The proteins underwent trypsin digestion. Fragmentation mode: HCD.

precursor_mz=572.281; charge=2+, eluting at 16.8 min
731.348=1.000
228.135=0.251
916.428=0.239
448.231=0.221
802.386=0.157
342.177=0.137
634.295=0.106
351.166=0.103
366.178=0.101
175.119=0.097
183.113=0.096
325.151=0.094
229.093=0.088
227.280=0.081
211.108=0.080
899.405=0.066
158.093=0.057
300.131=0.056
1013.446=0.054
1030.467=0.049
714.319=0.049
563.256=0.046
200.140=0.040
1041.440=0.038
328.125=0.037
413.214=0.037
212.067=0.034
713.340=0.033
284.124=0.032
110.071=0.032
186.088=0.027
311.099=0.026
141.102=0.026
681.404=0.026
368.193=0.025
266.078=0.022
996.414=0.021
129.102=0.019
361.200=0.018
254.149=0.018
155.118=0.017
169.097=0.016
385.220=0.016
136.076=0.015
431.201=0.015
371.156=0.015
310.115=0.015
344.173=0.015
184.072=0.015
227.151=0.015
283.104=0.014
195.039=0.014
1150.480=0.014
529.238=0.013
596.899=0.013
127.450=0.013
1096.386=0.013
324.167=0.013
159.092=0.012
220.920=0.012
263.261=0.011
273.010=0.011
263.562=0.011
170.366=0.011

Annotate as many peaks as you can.
175.119 = y(1); 361.200 = y(2); 448.231 = y(3); 563.256 = y(4); 634.295 = y(5); 731.348 = y(6); 366.178 = y(6)^2+; 802.386 = y(7); 916.428 = y(8); 1030.467 = y(9); 228.135 = b(2); 342.177 = b(3); 413.214 = b(4); 158.093 = y(1)-NH3; 344.173 = y(2)-NH3; 431.201 = y(3)-NH3; 713.340 = y(6)-H2O; 714.319 = y(6)-NH3; 899.405 = y(8)-NH3; 1013.446 = y(9)-NH3; 211.108 = b(2)-NH3; 324.167 = b(3)-H2O; 325.151 = b(3)-NH3; 200.140 = a(2); 385.220 = a(4); 141.102 = int AP-CO; 169.097 = int AP; 186.088 = int NA; 229.093 = int NN; 284.124 = int PAD; 300.131 = int NNA; 371.156 = int PADS; 159.092 = Imm-W

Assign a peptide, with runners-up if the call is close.
LNNAPADSWR
Estimated confidence: 99%